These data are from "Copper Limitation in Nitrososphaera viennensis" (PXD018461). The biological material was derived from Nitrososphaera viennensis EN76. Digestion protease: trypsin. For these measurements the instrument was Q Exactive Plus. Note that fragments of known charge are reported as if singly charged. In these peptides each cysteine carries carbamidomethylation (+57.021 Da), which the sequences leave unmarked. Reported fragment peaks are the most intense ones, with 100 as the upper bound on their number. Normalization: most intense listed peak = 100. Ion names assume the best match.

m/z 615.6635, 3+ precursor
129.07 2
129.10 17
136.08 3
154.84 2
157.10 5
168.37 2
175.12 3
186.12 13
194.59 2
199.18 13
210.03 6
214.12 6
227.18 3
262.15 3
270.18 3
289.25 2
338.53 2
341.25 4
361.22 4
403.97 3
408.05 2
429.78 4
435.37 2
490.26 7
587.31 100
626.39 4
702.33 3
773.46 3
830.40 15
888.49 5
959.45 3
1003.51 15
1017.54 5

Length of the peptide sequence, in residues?
The peptide has 17 residues.

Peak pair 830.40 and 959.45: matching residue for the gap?
The peaks are 129.05 apart, matching glutamate (E) with residue mass 129.04.

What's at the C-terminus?
R, that is, arginine.

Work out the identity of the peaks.
* 175.12 = y(1) +R
* 262.15 = y(2) +S
* 361.22 = y(3) +V
* 490.26 = y(4) +E
* 587.31 = y(5) +P
* 702.33 = y(6) +D
* 830.40 = y(8) +GA
* 959.45 = y(9) +E
* 157.10 = b(2) +VG
* 270.18 = b(3) +L
* 626.39 = b(6) +VKE
* 773.46 = b(7) +F
* 129.10 = a(2)
* 129.07 = int. GA

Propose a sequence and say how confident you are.
VGLVKEFIEGADPEVSR
Est. probability: 99%

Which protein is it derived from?
Glutamyl-tRNA(Gln) amidotransferase subunit A (gatA, A0A060HQ21), residues 255 to 271.

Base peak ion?
The m/z 587.31 peak is y(5), meaning the last 5 residues (PEVSR), charge 1+.

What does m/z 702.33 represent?
Identity of m/z 702.33: y(6) - the last 6 residues (DPEVSR), charge 1+.